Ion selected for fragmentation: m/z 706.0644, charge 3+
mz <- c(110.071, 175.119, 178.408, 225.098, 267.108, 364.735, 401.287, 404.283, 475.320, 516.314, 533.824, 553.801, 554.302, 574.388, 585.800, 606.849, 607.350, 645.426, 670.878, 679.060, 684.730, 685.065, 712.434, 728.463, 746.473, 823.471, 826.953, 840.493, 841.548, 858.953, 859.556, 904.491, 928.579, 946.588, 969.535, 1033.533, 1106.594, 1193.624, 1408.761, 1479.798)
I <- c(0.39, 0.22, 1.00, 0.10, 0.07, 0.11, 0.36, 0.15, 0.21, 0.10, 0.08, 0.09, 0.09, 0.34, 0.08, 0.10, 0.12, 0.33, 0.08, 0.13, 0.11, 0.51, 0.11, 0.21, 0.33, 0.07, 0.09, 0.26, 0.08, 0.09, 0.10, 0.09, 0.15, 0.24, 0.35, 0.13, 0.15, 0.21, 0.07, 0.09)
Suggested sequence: [+304.2071]-VAVATLSHEQM[+15.9949]IDLLR - very strong
Bond coverage: 13 of 15 | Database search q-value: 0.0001 | Source protein: Signal-induced proliferation-associated 1-like protein 1 (SIPA1L1, O43166) | Organism: Homo sapiens | Residues whose order the peaks leave open: M11-I12
Fragment matches:
immonium H	110.07
y1	175.12
int(SH)	225.10
int(HE)	267.11
y3	401.29
b1	404.28
b2	475.32
y4	516.31
y9-CH4SO²⁺	553.80
y9-CH4SO²⁺ isotope	554.30
b3	574.39
y9²⁺	585.80
b9²⁺	606.85
b9²⁺ isotope	607.35
b4	645.43
b10²⁺	670.88
precursor-CH4SO³⁺	684.73
y6-CH4SO	712.43
b5-H2O	728.46
b5	746.47
y7-CH4SO	840.49
b6-H2O	841.55
b6	859.56
y7	904.49
b7-H2O	928.58
b7	946.59
y8-CH4SO	969.54
y8	1033.53
y9-CH4SO	1106.59
y10-CH4SO	1193.62

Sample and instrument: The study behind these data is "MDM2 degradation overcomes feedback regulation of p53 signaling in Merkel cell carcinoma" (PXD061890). Species of origin: Homo sapiens. Protein digestion was performed with trypsin. Instrument and fragmentation method: Orbitrap Fusion Lumos, HCD.